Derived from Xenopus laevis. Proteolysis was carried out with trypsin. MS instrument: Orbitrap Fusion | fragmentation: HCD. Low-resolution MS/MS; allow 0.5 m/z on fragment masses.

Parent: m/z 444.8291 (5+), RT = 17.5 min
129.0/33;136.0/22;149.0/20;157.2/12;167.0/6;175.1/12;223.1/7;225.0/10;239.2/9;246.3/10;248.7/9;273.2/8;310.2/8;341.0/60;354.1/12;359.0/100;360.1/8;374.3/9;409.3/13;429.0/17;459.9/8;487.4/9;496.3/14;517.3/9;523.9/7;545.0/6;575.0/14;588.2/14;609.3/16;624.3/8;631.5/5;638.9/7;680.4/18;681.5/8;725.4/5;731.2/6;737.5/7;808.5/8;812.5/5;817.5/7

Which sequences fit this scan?
- KSGVTDHYALDDTHALHLAR (confidence 99%)

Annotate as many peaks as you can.
y(6)++ at 341.0, imm Y at 136.0, y(6) at 680.4, y(5) at 609.3, y(4) at 496.3, b(6) at 588.2, y(10)++ at 575.0, y(7)++ at 409.3, y(1) at 175.1, b(4)-H2O or b(7)-H2O++ at 354.1, y(9)++ at 517.3, y(4)++ at 248.7, b(3) at 273.2, y(6) 13C at 681.5, y(8)++ at 459.9, y(7) at 817.5, y(14)+++ at 545.0, y(11)++ at 631.5, b(7) at 725.4

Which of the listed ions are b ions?
b3, b6 and b7.

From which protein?
Methylcrotonoyl-CoA carboxylase beta chain, mitochondrial (mccc2.S, A2VD97), residues 268 to 287; number of other genes with the same peptide: 1.